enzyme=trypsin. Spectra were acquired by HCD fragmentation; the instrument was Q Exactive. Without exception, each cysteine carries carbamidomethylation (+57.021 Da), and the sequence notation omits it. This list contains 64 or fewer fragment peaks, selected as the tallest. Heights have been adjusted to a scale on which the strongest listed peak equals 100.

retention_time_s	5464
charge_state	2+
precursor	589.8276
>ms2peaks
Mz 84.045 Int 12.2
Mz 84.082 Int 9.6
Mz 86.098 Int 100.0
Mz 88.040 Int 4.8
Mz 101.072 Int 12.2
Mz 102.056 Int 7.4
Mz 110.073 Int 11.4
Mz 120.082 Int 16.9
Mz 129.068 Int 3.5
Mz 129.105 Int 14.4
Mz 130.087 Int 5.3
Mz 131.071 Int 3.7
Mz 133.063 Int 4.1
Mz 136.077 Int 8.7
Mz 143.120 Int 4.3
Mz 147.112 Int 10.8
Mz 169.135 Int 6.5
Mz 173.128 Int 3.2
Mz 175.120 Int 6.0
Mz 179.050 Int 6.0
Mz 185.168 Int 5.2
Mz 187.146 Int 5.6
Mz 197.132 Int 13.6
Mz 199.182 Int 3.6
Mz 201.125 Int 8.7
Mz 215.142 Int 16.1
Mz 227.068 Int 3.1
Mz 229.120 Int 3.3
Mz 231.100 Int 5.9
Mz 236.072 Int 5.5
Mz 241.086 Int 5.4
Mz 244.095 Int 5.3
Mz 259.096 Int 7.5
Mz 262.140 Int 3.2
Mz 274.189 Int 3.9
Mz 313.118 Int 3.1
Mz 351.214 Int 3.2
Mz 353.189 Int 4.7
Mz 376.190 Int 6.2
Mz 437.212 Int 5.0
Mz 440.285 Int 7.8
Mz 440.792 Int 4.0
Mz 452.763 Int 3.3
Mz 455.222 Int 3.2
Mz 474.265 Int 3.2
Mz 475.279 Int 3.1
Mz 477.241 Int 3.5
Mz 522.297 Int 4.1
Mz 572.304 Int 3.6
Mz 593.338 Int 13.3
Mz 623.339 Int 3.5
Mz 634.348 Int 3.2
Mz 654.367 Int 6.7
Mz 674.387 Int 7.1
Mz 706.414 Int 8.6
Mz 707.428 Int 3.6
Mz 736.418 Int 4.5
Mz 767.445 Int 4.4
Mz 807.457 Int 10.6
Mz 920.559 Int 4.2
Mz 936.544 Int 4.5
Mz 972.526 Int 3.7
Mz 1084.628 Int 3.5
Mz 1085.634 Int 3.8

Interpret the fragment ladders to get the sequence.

The precursor at m/z 589.8276 with charge 2+ has a neutral mass of 1177.641 Da.

Reading the y ions from the C-terminus, with water plus a proton (19.018) as the start:
y1 147.112: +128.094 = K
y(n) 593.338: +446.226 = unidentified residues
y(n) 706.414: +113.076 = L/I
y(n) 807.457: +101.043 = T
y(n) 920.559: +113.102 = L/I
Subtract the last y ion from the whole peptide (MH+): 258.09 = a mass that would fit E + E

Sequence with mass gaps: <258.09>LTL<446.226>K. L stands for leucine or isoleucine, which have the same mass.

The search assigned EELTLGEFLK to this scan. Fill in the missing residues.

258.09 = EE (calculated 258.085)
446.226 = GEFL (calculated 446.217)
Whole peptide: calculated 1177.623 Da, measured 1177.641.

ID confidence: firm
Ion assignments:
- E-H2O immonium, 84.045
- K-NH3 immonium, 84.082
- L/I immonium, 86.098
- a1, 102.056
- F immonium, 120.082
- y1-H2O, 129.105
- y1-NH3, 130.087
- y1, 147.112
- int LT-CO, 187.146
- int LT, 215.142
- a2, 231.100
- b2-H2O, 241.086
- b2, 259.096
- b4-H2O, 455.222
- y5, 593.338
- y6, 706.414
- y7, 807.457
- y8, 920.559